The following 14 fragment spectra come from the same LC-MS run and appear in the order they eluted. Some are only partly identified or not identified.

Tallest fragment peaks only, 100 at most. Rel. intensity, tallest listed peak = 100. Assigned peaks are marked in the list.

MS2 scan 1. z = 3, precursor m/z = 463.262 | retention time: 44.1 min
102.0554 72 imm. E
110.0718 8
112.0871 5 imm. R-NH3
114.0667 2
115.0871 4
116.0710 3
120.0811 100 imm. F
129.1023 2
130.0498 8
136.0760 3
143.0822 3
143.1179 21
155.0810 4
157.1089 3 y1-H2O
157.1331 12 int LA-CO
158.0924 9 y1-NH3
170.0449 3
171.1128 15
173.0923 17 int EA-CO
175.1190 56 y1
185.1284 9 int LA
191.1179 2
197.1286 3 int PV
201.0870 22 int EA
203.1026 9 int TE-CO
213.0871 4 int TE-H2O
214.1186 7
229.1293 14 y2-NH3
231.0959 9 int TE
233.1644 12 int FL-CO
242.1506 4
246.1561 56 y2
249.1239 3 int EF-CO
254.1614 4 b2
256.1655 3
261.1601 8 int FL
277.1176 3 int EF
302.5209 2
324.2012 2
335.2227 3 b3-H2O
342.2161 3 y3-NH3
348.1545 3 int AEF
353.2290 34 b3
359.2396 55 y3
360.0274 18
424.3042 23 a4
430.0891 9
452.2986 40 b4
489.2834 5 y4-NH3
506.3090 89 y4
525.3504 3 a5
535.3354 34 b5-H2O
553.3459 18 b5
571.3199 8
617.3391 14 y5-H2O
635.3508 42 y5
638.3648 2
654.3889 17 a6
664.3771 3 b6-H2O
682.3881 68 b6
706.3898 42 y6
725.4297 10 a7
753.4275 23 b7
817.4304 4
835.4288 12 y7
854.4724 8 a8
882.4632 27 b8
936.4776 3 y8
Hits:
1) RPVVTEAEFLAR (99%)

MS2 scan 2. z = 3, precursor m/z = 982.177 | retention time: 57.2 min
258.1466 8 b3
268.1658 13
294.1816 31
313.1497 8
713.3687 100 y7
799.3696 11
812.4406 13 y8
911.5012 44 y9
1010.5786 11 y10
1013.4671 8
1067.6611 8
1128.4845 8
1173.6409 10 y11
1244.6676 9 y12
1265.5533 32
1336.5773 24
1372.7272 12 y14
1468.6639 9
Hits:
1) VGTATANGGELTLSGDKGAAYVVVPQGGAQR (90%)
Probable co-eluting peptide: ATIVDGAAHDVDSSEMAFK, charge 2, m/z 982.46; its peaks: 294.18 is y2, 799.37 is y7, 1013.47 is y9, 1128.48 is y10, 1265.55 is y11, 1336.58 is y12, 1468.66 is b15

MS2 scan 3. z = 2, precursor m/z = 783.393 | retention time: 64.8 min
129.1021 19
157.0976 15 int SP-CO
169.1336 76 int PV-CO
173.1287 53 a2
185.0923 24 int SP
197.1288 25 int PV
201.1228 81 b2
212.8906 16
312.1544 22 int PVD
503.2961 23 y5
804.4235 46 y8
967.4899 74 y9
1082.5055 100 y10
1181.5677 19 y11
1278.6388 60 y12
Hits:
1) SLSPVDYDSVAASVR (99%)

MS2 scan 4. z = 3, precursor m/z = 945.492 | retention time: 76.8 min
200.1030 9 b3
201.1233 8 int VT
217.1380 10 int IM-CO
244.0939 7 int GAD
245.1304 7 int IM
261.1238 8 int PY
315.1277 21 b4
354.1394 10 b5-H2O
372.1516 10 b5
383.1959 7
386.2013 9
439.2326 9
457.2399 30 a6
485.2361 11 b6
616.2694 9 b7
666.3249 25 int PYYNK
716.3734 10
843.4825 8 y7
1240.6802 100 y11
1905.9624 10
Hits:
1) AGADGIMIVTPYYNKPTQAGILTHFR (90%)

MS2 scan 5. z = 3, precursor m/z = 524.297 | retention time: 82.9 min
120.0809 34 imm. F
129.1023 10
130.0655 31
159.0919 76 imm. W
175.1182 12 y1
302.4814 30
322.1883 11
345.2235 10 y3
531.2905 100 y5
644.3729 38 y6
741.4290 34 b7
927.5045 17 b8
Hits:
1) FPKPSLAWLGEVAR (90%)

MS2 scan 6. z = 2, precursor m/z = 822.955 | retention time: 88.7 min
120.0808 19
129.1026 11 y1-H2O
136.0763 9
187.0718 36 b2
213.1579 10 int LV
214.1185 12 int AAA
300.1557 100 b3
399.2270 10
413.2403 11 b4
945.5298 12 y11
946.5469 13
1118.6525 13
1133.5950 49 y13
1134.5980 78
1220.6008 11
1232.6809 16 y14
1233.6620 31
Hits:
1) EGLLVGMSSGAAVAAALK (90%)

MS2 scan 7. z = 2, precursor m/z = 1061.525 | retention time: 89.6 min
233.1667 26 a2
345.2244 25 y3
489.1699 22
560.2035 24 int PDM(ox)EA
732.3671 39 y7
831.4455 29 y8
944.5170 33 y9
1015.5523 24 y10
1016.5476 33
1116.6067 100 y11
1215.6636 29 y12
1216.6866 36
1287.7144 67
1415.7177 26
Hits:
1) FLSPDM(ox)EAVTALVQSGDVAR (90%)

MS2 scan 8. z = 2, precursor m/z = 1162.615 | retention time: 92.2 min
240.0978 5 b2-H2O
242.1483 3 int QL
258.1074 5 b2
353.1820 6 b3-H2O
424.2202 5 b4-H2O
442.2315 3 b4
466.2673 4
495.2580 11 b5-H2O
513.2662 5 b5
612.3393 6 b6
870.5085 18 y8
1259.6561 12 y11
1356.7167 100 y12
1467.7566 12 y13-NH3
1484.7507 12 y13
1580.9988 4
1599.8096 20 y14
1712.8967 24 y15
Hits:
1) EQLAAVLDQPPYEPITGVEVR (90%)

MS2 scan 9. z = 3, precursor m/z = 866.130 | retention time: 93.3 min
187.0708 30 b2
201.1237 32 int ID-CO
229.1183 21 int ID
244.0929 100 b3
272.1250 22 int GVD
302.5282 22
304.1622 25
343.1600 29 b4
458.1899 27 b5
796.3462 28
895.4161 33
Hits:
1) DAGVDVLVVDTANGQSQGVIDLVRR (60%)

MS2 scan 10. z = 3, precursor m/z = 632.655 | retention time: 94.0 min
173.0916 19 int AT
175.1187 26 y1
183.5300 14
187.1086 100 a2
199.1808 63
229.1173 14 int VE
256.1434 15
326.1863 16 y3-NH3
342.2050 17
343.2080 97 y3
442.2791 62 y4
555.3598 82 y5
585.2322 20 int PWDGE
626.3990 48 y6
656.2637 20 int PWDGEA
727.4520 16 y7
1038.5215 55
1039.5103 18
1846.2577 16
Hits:
1) DVPWDGEAVEATALVPAR (90%)

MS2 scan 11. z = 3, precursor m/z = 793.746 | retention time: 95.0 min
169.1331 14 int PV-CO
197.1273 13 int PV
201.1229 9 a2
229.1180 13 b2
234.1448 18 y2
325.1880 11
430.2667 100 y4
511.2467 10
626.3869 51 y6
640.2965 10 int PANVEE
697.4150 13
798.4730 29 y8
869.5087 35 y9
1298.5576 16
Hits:
1) LDVSDEPANVEEIVATAPVPVSK (90%)

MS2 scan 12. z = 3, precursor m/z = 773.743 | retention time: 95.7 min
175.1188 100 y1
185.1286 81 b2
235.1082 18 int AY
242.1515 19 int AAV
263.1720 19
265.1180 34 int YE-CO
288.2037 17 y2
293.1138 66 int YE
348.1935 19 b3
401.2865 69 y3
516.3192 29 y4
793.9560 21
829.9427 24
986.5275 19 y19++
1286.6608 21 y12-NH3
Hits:
1) LAYENAAAVIAVSAGMRDDILR (90%)

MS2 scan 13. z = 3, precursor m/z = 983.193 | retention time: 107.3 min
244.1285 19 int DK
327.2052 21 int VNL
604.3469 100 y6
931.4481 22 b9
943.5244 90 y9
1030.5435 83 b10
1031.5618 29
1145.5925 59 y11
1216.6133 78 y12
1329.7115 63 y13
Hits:
1) VADKIEAGM(ox)VYVNLVLADSPELPFGGVK (90%)

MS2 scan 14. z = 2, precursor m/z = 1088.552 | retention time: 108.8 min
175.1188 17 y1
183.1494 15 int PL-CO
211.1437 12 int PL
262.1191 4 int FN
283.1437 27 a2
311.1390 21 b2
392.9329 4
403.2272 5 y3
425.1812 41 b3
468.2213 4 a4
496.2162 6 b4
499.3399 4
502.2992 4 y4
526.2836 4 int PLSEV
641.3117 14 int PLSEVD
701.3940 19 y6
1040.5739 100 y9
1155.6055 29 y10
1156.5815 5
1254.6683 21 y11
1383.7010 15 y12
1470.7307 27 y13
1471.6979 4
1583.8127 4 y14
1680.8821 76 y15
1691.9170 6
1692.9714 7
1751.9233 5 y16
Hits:
1) YFNAPLSEVDPEIAQVLDR (99%)

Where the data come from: Taxon: Microbacterium sp. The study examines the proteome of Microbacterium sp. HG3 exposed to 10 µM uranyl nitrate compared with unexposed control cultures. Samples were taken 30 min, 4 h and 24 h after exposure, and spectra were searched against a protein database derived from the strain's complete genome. Conditions of this sample: strain: HG3. The sample was digested using trypsin. Instrument for these spectra: Q Exactive HF.